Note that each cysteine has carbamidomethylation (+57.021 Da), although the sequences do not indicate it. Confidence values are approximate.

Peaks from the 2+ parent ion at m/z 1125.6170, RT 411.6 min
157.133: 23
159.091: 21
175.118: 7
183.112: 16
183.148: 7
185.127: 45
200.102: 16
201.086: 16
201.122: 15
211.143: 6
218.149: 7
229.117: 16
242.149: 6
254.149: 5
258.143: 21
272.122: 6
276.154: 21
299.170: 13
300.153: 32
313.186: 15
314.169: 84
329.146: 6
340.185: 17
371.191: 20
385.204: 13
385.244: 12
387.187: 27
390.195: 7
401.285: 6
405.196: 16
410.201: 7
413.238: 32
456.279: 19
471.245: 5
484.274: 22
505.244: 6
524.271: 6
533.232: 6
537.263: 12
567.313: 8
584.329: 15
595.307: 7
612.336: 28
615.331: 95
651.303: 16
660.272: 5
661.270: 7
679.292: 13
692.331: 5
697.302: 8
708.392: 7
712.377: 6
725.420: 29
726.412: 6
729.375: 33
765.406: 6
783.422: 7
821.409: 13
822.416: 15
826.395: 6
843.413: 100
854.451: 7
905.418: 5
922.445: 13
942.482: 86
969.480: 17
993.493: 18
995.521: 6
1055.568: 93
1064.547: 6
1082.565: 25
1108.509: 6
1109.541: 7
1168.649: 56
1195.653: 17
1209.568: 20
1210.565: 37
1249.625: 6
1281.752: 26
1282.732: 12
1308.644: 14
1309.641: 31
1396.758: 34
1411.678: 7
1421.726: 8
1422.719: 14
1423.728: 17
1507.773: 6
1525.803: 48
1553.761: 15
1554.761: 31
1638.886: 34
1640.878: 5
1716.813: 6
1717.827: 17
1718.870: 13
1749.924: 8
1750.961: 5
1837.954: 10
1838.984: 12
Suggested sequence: LAEVAQLEDLLLVNNPIEEK, probability 99%
PTMs: none | Elemental formula: C100H168N24O34 | Precursor mass error: +1.8 ppm | Explained intensity: 67% | Bonds covered: 16 of 19 | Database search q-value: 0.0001 | Order not fixed by the main ion series: L1-A2, P16-I17, E19-K20
Fragment matches: 276.154 y2 | 405.196 y3 | 615.331 y5 | 729.375 y6 | 843.413 y7 | 942.482 y8 | 1055.568 y9 | 1168.649 y10 | 1396.758 y12 | 1525.803 y13 | 1638.886 y14 | 185.127 b2 | 314.169 b3 | 413.238 b4 | 484.274 b5 | 612.336 b6 | 725.420 b7 | 854.451 b8 | 969.480 b9 | 1082.565 b10 | 1195.653 b11 | 258.143 y2-H2O | 387.187 y3-H2O | 826.395 y7-NH3 | 1749.924 y15-NH3 | 595.307 b6-NH3 | 708.392 b7-NH3 | 1064.547 b10-H2O | 157.133 a2 | 385.244 a4 | 456.279 a5 | 183.148 int. PI-CO | 200.102 int. AQ | 201.086 int. AE | 201.122 int. EV-CO | 211.143 int. PI | 229.117 int. EV | 242.149 int. QL | 299.170 int. VAQ | 300.153 int. AEV | 313.186 int. AQL | 340.185 int. PIE | 371.191 int. QLE | 471.245 int. LEDL
Probably mixed in: STTGWYMLVTDATGLNFGDAK, charge 2, m/z 1124.53; its peaks: 218.149 y2 | 390.195 y4 | 533.232 b5 | 537.263 y5 | 651.303 y6 | 821.409 y8 | 993.493 y10 | 1209.568 y12 | 1308.644 y13 | 1421.726 y14

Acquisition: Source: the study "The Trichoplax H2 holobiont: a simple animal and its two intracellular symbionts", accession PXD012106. The sample derives from Trichoplax sp. H2. Conditions of this sample: material: whole animals. The peptides come from proteins digested with trypsin. For these measurements the instrument was Q Exactive and fragmentation was done by HCD.